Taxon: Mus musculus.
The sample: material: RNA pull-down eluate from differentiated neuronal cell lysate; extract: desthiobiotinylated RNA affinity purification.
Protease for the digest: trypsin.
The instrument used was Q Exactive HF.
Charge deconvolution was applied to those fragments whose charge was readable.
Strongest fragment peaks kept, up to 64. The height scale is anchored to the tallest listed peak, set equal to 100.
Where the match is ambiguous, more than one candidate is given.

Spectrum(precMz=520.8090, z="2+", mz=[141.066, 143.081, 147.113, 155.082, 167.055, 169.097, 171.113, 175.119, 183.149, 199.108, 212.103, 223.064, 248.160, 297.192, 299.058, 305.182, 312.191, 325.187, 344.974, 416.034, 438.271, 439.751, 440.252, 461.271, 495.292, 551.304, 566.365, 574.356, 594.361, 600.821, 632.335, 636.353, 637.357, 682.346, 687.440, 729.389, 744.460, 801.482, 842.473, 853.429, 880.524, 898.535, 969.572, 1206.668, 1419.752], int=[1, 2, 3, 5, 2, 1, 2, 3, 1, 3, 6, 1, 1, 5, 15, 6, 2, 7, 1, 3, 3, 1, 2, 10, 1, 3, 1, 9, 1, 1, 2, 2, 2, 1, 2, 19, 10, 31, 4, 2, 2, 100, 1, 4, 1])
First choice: AAPARAVSAVK
Match confidence: outside chance, 35%
Fragment ions: {"147.113": "y1", "574.356": "y6", "801.482": "y8", "898.535": "y9", "969.572": "y10", "143.081": "b2", "880.524": "y9-18", "169.097": "internal AP", "171.113": "internal AV"}